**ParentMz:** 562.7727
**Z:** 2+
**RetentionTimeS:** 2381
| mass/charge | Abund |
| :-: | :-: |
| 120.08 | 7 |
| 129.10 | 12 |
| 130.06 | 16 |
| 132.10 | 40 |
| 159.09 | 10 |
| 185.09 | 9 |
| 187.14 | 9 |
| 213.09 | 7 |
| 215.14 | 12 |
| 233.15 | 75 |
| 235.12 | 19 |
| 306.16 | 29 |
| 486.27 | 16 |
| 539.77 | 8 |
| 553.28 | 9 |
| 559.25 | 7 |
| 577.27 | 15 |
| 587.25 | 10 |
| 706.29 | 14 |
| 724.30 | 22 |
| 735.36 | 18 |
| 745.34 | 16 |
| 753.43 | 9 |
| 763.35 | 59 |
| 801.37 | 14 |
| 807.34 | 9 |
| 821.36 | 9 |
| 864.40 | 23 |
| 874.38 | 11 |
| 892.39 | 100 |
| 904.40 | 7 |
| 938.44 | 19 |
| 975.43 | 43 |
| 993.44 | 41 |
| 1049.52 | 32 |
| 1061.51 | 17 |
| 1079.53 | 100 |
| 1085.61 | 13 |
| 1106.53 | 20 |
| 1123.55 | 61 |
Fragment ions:
y1 +L 132.10
y2 +T 233.15
b3 +APH 306.16
b6 +PSS 577.27
b7 +W 763.35
b8 +E 892.39
b9 +T 993.44
y2-H2O 215.14
y7-H2O 801.37
y8-H2O 938.44
b6-H2O 559.25
b7-H2O 745.34
b8-H2O 874.38
b9-H2O 975.43
a7 735.36
a8 864.40
PS internal 185.09
PH internal 235.12
PSSWE internal 587.25
Imm-W 159.09
Hits:
1. APHPSSWETL (0.99)
Modifications: none
Molecular formula: C51H73N13O16
Calculated mass: 1123.5298 Da
Intensity explained: 59%
Protein: Protein FAM156A/FAM156B (FAM156A, Q8NDB6)
Residues: 148-157
Observed mass: 1123.531 Da
Order not shown by the fragments: A1-H3, P4-S6

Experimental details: The sample was taken from Homo sapiens. Sample conditions: strain: C1R.B*07:02; material: B-lymphoblastoid cells; genotype: transfected with HLA-B*07:02; treatment: uninfected; extract: HLA class I peptides immunopurified with W6/32 antibody; fraction: pool 8. There was no protease digestion in this experiment. Data were collected on Q Exactive.